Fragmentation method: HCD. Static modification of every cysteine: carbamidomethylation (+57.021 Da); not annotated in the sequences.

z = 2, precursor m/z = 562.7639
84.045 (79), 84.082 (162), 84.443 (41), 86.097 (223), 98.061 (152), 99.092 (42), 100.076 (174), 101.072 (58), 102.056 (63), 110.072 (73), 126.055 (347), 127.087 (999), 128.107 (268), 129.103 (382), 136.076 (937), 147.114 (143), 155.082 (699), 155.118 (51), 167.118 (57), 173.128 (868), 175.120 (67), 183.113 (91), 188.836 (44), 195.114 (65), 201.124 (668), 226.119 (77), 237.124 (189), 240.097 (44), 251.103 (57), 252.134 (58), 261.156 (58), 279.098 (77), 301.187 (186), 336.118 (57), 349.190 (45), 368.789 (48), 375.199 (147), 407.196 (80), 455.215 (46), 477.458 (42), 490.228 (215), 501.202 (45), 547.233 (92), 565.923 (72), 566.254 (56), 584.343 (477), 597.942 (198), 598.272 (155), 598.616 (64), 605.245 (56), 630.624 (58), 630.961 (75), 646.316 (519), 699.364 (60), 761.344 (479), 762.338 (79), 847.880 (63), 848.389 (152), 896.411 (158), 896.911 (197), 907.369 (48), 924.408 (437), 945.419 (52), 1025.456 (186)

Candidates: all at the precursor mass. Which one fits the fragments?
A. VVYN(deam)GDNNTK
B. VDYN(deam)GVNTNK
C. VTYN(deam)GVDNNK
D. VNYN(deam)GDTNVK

Result: C, VTYN(deam)GVDNNK. How many b and y ions does each candidate match? 2 for A, 3 for B, 9 for C and 2 for D.

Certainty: 0.99
Annotation: 136.076 = imm Y, 173.128 = a2, 201.124 = b2, 646.316 = y6, 761.344 = y7, 924.408 = y8, 129.103 = y1-H2O, 490.228 = y4, 1025.456 = y9, 84.082 = imm K-NH3, 375.199 = y3, 147.114 = y1, 183.113 = b2-H2O, 279.098 = int. YN(deam), 261.156 = y2, 336.118 = int. YN(deam)G, 251.103 = int. YN(deam)-CO